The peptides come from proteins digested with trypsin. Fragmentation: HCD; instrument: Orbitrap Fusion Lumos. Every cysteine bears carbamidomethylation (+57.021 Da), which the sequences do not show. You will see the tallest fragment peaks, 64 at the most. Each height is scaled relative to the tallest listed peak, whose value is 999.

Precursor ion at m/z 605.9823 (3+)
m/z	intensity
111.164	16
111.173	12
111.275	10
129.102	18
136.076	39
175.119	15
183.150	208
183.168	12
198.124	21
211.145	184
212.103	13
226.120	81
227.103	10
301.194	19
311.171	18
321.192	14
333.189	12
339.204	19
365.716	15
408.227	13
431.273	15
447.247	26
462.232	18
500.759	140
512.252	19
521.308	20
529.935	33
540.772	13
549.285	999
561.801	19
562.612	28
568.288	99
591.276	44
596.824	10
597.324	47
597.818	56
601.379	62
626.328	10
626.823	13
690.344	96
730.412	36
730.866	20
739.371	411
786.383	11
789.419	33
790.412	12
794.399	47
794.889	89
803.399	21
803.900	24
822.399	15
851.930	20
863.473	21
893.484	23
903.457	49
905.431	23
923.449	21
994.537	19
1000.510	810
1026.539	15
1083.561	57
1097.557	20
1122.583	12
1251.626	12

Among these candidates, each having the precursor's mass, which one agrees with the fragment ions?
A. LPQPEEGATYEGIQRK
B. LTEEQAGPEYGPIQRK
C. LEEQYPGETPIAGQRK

It is A, LPQPEEGATYEGIQRK.

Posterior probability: 0.99
Identified fragments: y13++ = 739.371, a2 = 183.150, b2 = 211.145, y15+++ = 568.288, y14-NH3++ = 794.889, y5 = 601.379, y14-H2O++ = 794.399, imm Y = 136.076, y6 = 730.412, y7++ = 447.247, y14++ 13C = 803.900, y7 = 893.484, b9-H2O = 905.431, y14++ = 803.399, b9 = 923.449, y15++ = 851.930, y13-NH3++ = 730.866, b3 = 339.204, y5++ = 301.194, y10++ = 561.801, y8 = 994.537, y1-H2O = 129.102, y3 = 431.273, y6++ = 365.716, b8 = 822.399, b3-H2O = 321.192, y11 = 1251.626, y10 = 1122.583, y11++ = 626.328
Likely also present: LPPNVVEESAR [z=2] - y1 = 175.119, y3 = 333.189, y4 = 462.232, b5 = 521.308, y5 = 591.276, y6 = 690.344, y8 = 903.457, y9 = 1000.510, y10 = 1097.557